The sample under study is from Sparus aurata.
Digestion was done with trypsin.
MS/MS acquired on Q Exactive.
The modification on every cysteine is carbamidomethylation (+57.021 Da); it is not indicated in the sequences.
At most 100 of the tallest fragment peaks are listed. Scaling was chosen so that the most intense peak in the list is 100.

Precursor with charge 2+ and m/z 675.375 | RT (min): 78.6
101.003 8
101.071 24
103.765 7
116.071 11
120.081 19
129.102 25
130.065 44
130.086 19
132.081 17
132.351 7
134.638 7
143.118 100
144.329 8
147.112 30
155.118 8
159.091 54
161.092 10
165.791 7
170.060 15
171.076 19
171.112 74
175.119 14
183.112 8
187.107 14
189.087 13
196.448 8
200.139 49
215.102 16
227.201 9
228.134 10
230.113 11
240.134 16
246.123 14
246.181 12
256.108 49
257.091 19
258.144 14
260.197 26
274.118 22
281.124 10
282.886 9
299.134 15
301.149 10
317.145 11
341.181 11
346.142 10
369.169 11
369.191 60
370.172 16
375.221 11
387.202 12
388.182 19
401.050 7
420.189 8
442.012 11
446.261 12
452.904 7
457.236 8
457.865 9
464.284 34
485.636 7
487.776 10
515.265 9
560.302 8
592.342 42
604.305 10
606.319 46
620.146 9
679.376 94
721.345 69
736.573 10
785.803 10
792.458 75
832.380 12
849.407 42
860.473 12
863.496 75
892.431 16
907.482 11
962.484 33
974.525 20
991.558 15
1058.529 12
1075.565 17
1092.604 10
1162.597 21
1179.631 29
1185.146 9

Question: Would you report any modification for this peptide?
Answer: Negative.

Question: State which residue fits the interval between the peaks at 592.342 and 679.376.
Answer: The match is serine (S): gap 87.034, residue mass 87.032.

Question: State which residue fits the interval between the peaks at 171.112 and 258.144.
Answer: The distance between the peaks is 87.032, which fits the residue mass of serine (S), 87.032.

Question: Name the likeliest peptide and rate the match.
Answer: AVSTQALSGAGFLK 99%

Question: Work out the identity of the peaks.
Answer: a2 = 143.12, y7 = 679.38, y8 = 792.46, y9 = 863.50, b2 = 171.11, y6 = 592.34, y4 = 464.28, y1 = 147.11, y12 = 1179.63, y2 = 260.20, y1-H2O = 129.10, Q immonium = 101.07, y12-NH3 = 1162.60, y10-NH3 = 974.53, F immonium = 120.08, internal ST-H2O = 171.08, internal STQA = 388.18, y1-NH3 = 130.09, y11-NH3 = 1075.57, b3-H2O = 240.13, y10 = 991.56, internal STQ-H2O = 299.13, internal VS = 187.11, b3 = 258.14, internal ST = 189.09, b4-H2O = 341.18, internal TQ = 230.11, internal STQ = 317.15, internal ST-CO = 161.09, y11 = 1092.60, internal TQA = 301.15
Probably co-isolated: WSLLQDQTTTR [z=2] - y1 = 175.12, b2 = 274.12, b3 = 387.20, y5 = 606.32, y6 = 721.35, y7 = 849.41, y8 = 962.48